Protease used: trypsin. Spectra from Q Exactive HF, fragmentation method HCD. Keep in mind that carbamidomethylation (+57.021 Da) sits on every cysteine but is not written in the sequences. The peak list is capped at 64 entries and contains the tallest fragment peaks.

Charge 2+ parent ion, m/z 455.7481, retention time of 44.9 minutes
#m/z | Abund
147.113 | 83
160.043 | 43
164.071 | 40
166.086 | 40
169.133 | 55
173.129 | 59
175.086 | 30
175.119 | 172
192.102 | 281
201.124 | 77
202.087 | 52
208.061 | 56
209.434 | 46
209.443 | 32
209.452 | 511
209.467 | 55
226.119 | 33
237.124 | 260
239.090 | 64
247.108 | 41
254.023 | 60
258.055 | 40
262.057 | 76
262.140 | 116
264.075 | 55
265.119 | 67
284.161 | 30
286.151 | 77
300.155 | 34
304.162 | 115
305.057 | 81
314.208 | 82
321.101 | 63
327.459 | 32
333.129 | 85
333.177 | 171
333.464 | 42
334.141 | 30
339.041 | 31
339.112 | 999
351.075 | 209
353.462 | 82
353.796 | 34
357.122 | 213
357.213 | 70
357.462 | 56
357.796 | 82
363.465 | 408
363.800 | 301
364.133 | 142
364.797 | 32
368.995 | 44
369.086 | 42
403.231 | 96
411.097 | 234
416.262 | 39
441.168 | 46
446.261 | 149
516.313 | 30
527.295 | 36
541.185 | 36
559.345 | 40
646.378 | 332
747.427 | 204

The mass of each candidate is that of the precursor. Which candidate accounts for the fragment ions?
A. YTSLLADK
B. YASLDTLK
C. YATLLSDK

A, that is, YTSLLADK.

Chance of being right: 0.99
Peak labels:
y1: 147.113
a2: 237.124
b2-H2O: 247.108
y2: 262.140
b2: 265.119
int. LAD: 300.155
int. SLL: 314.208
y3: 333.177
b3-H2O: 334.141
y4: 446.261
y5: 559.345
y6: 646.378
y7: 747.427